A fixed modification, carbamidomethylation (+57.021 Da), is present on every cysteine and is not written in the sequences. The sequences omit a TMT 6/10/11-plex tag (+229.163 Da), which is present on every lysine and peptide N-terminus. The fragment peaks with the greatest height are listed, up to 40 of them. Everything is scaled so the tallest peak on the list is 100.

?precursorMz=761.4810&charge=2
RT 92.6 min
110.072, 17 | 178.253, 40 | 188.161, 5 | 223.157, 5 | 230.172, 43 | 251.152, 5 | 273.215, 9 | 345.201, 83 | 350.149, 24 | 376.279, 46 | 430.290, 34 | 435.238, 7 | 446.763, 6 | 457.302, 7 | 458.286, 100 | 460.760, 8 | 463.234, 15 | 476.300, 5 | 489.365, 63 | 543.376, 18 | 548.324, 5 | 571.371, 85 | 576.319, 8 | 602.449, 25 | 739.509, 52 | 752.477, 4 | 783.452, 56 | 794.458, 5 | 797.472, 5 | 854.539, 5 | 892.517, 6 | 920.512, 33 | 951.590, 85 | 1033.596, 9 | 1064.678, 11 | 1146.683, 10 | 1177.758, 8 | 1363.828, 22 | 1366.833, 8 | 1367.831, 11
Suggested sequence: DLLPDHILK
Conf.: high, 99%
Mods: only the fixed ones | Elemental formula: C65[13C]8H122N14[15N]2O18 | Monoisotopic mass: 1520.9332 Da | Precursor error: +9.3 ppm | Matched intensity: 87% | Backbone bonds with an ion: 8 of 8 | From protein: Putative transcriptional regulator, GntR family (Dhaf_3288, B8G2F6) | Location: 278-286 | Protein's organism: Desulfitobacterium hafniense
Interpreted peaks:
H immonium	110.072
internal HI-CO	223.157
cleaved tag	230.172
internal HI	251.152
b1	345.201
internal PDH	350.149
y1	376.279
a2	430.290
b2	458.286
b6++	460.760
internal LPDH	463.234
y6++	476.300
y2	489.365
a3	543.376
b3	571.371
internal PDHIL	576.319
y3	602.449
y4	739.509
parent-H2O++	752.477
b5	783.452
y5	854.539
a6	892.517
b6	920.512
y6	951.590
b7	1033.596
y7	1064.678
b8	1146.683
y8	1177.758

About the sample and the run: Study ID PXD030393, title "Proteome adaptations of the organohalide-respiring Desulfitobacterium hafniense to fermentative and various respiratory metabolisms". Derived from Desulfitobacterium hafniense DCB-2. Proteins were proteolysed with trypsin. For these measurements the instrument was Orbitrap Fusion Lumos and fragmentation was done by HCD.